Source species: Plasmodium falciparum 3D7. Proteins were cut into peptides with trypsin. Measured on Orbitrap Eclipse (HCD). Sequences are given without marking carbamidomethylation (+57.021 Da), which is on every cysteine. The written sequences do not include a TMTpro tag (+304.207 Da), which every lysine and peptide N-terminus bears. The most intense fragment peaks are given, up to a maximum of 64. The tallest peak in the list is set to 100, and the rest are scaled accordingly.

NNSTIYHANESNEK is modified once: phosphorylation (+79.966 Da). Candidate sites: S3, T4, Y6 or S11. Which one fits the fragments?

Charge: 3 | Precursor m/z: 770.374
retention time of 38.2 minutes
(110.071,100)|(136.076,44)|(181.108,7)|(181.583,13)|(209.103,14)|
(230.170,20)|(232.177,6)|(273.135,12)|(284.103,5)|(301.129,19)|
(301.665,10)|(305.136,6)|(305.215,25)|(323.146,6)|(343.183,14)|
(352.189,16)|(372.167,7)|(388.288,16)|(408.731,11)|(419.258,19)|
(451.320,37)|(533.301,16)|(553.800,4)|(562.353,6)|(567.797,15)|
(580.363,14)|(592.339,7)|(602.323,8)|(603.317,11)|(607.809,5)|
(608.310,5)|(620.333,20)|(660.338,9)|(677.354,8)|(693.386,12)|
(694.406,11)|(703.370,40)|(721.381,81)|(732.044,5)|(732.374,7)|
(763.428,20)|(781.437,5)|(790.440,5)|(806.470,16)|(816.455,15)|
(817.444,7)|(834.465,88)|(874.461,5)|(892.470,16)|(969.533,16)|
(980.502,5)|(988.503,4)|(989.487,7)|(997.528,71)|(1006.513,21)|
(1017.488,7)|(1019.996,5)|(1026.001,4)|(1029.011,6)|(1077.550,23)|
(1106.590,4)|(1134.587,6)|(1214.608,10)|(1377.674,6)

The ion evidence from b7 2+ at 567.797, b9 2+ at 660.338 and b6 at 997.528 matches a modified S11 and not a modification on Y6. Ion evidence (b4 at 721.381, b5 at 834.465 and b6 at 997.528) fits S11, not T4. The fragment evidence, b4 at 721.381, b5 at 834.465 and b6 at 997.528, agrees with S11 but not with S3. Result: site S11, NNSTIYHANES[Phospho]NEK.

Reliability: secure, 99%
Peaks accounted for: 110.07 imm H, 136.08 imm Y, 181.11 internal HA-CO, 209.10 internal HA, 273.14 internal YH-CO, 301.13 internal YH, 305.22 cleaved tag, 323.15 internal HAN, 372.17 internal YHA, 419.26 b1, 451.32 y1, 533.30 b2, 562.35 y2-H2O, 567.80 b7 2+, 580.36 y2, 592.34 a3, 602.32 b3-H2O, 603.32 b8 2+, 607.81 y8-H3PO4 2+, 608.31 y8-H3PO4 2+ isotope, 620.33 b3, 660.34 b9 2+, 693.39 a4, 694.41 y3, 703.37 b4-H2O, 721.38 b4, 763.43 y4-H3PO4, 806.47 a5, 816.46 b5-H2O, 817.44 b5-NH3, 834.47 b5, 892.47 y5-H3PO4, 969.53 a6, 980.50 b6-NH3, 997.53 b6, 1006.51 y6-H3PO4, 1077.55 y7-H3PO4, 1106.59 a7, 1134.59 b7, 1214.61 y8-H3PO4, 1377.67 y9-H3PO4